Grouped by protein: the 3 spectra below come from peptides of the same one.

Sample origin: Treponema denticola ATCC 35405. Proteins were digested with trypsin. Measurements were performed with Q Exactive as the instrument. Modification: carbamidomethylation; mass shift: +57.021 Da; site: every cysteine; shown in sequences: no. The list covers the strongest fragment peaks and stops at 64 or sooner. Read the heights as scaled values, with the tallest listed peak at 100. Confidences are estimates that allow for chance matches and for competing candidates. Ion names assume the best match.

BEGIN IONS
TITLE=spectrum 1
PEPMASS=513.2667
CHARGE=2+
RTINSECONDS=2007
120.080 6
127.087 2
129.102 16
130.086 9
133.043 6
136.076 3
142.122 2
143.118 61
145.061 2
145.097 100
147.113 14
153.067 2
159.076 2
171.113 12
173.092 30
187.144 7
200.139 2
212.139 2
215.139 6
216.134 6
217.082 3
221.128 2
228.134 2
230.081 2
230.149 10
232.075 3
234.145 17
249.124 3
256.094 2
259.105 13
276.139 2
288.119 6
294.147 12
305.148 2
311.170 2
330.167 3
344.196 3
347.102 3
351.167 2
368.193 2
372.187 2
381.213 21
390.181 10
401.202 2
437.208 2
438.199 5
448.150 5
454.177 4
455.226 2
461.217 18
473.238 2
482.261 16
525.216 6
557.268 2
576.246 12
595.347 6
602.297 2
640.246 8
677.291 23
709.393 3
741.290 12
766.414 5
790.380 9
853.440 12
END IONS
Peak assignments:
* 147.113 = y1 +K
* 234.145 = y2 +S
* 381.213 = y3 +F
* 482.261 = y4 +T
* 595.347 = y5 +L
* 709.393 = y6 +N
* 766.414 = y7 +G
* 853.440 = y8 +S
* 173.092 = b2 +TA
* 129.102 = y1-H2O
* 130.086 = y1-NH3
* 216.134 = y2-H2O
* 145.097 = a2
* 145.061 = int SG
* 159.076 = int AS
* 187.144 = int LT-CO
* 200.139 = int NL-CO
* 215.139 = int LT
* 221.128 = int TF-CO
* 228.134 = int NL
* 249.124 = int TF
* 259.105 = int SGN
* 372.187 = int SGNL
* 120.080 = imm(F)
Best candidate: TASGNLTFSK [99%]
Another precursor seems to contribute: GIITDACM(ox)K [z=2] - b2 171.113, y2 294.147, y3 454.177, y4 525.216, y5 640.246, y6 741.290

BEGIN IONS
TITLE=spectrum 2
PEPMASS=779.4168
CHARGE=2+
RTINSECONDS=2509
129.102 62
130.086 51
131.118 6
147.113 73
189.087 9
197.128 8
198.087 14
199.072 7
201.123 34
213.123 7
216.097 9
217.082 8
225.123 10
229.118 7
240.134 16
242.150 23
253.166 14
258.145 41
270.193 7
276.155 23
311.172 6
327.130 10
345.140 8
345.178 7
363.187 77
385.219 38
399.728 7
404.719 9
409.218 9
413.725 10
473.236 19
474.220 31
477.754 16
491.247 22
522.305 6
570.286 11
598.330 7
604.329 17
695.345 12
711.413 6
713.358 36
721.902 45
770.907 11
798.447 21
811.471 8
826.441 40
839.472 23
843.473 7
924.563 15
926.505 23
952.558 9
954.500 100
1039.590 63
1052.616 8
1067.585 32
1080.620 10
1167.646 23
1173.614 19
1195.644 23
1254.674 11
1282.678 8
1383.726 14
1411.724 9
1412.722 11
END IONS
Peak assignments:
* 147.113 = y1 +K
* 276.155 = y2 +E
* 363.187 = y3 +S
* 491.247 = y4 +Q
* 604.329 = y5 +I
* 1173.614 = y11
* 721.902 = y13++ +IR
* 229.118 = b2 +DI
* 385.219 = b3 +R
* 713.358 = b7
* 826.441 = b8 +L
* 413.725 = b8++
* 954.500 = b9 +Q
* 477.754 = b9++
* 1067.585 = b10 +I
* 1195.644 = b11 +Q
* 598.330 = b11++
* 1282.678 = b12 +S
* 1411.724 = b13 +E
* 129.102 = y1-H2O
* 130.086 = y1-NH3
* 258.145 = y2-H2O
* 345.178 = y3-H2O
* 473.236 = y4-H2O
* 474.220 = y4-NH3
* 695.345 = b7-H2O
* 404.719 = b8-H2O++
* 201.123 = a2
* 798.447 = a8
* 926.505 = a9
* 1039.590 = a10
* 1167.646 = a11
* 1254.674 = a12
* 1383.726 = a13
* 770.907 = prec-NH3++
* 189.087 = int SE-CO
* 198.087 = int QS-H2O
* 199.072 = int SE-H2O
* 216.097 = int QS
* 217.082 = int SE
* 242.150 = int LQ
* 270.193 = int IR
* 327.130 = int QSE-H2O
* 345.140 = int QSE
* 570.286 = int PSGSLQ
* 1412.722 = b13 iso1
Best candidate: DIRPSGSLQIQSEK [99%]

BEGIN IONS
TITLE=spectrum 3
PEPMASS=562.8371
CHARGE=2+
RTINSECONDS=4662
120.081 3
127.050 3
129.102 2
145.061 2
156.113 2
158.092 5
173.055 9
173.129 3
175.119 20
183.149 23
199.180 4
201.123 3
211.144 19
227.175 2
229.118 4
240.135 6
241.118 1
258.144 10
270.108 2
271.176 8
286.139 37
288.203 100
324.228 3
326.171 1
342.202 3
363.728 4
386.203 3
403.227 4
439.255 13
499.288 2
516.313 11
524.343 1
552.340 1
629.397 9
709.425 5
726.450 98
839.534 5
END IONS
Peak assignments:
* 175.119 = y1 +R
* 288.203 = y2 +L
* 403.227 = y3 +D
* 516.313 = y4 +I
* 629.397 = y5 +I
* 726.450 = y6 +P
* 363.728 = y6++
* 839.534 = y7 +I
* 173.055 = b2 +GD
* 286.139 = b3 +I
* 158.092 = y1-NH3
* 271.176 = y2-NH3
* 386.203 = y3-NH3
* 499.288 = y4-NH3
* 709.425 = y6-NH3
* 145.061 = a2
* 258.144 = a3
* 183.149 = int IP-CO
* 199.180 = int II-CO
* 201.123 = int DI-CO
* 211.144 = int IP
* 227.175 = int II
* 229.118 = int DI
* 324.228 = int IIP
* 342.202 = int DII
* 439.255 = int DIIP
* 552.340 = int PIIDL
Best candidate: GDIIPIIDLR [99%]

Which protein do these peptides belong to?
Chemotaxis protein CheW (cheW-1, F7IUZ1).

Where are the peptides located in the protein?
GDIIPIIDLR (76-85), DIRPSGSLQIQSEK (235-248), TASGNLTFSK (351-360).

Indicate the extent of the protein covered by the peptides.
They account for 34 of the protein's 444 residues (8%).